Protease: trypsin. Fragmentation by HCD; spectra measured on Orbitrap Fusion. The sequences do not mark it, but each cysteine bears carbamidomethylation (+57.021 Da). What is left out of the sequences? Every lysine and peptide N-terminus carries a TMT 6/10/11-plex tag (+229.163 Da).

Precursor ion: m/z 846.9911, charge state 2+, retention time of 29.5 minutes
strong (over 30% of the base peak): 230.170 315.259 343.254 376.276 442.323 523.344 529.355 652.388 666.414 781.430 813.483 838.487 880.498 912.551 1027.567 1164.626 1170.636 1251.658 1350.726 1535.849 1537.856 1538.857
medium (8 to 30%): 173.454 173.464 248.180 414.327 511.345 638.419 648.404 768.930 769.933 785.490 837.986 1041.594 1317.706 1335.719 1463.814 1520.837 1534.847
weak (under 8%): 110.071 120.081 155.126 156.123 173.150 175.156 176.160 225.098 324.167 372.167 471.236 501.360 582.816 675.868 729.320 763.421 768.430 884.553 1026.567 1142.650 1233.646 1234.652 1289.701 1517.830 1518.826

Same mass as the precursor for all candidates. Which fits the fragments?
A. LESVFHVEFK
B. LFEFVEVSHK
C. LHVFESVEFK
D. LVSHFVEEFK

Candidate D. Matches among the b and y ions: 9 for A, 5 for B, 10 for C and 20 for D.

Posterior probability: 99%
Fragment assignments:
- imm(H), 110.071
- imm(F), 120.081
- int. SH, 225.098
- whole tag, 230.170
- a1, 315.259
- int. VSH, 324.167
- b1, 343.254
- int. SHF, 372.167
- y1, 376.276
- a2, 414.327
- b2, 442.323
- int. VSHF, 471.236
- a3, 501.360
- b3-H2O, 511.345
- y2, 523.344
- b3, 529.355
- y7^2, 582.816
- a4, 638.419
- b4-H2O, 648.404
- y3, 652.388
- b4, 666.414
- y9^2, 675.868
- y4-H2O, 763.421
- y4, 781.430
- a5, 785.490
- b5, 813.483
- prec-H2O^2, 837.986
- prec-H2O^2 iso1, 838.487
- y5, 880.498
- a6, 884.553
- b6, 912.551
- y6, 1027.567
- b7, 1041.594
- y7, 1164.626
- b8, 1170.636
- y8-H2O, 1233.646
- y8-H2O iso1, 1234.652
- y8, 1251.658
- a9, 1289.701
- b9, 1317.706
- y9, 1350.726